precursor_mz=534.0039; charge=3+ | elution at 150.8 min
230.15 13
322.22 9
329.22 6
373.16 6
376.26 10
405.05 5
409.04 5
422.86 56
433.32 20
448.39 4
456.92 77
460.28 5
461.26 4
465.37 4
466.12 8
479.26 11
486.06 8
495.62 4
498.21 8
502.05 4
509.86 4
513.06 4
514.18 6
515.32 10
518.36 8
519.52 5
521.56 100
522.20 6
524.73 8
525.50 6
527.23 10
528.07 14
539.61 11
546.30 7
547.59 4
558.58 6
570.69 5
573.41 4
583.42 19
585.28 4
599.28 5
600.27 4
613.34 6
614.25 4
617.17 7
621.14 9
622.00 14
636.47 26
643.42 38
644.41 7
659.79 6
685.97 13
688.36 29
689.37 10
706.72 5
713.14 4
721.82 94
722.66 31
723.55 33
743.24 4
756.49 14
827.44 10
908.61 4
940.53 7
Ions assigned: 376.26 y1; 433.32 y2; 546.30 y3; 643.42 y4; 322.22 y4^2+; 756.49 y5; 456.92 y6^2+; 636.47 y9^2+; 329.22 b1; 460.28 b2; 573.41 b3; 688.36 b4; 422.86 b5^2+; 479.26 b6^2+; 827.44 b5-17; 940.53 b6-17; 644.41 y4 M+1; 689.37 b4 M+1
Putative peptide: [+229.1629]-VMLDRIPLGK[+229.1629] (prob. 99%)
Mods: a TMT 6/10/11-plex tag on the N-terminus and a TMT 6/10/11-plex tag on K10
Chemical formula: C67[13C]8H132N16[15N]2O17S
Calculated mass: 1598.9948 Da
Protein match: L-xylulose reductase (Dcxr, Q920P0)
Position in protein: 199-208

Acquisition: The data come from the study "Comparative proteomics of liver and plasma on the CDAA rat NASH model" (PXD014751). organism=Rattus norvegicus. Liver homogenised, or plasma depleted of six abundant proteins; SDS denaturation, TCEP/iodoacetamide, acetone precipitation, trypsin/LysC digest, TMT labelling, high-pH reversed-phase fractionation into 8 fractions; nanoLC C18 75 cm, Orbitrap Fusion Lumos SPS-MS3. The sample: strain: Han Wistar (RjHan:WI); time: 12 weeks on diet; diet: CDAA and CSAA animals mixed in one TMT plex. Digestion protease: trypsin. Fragmentation was carried out by CID, with Orbitrap Fusion Lumos as the instrument. Fragment m/z values are accurate only to about 0.5.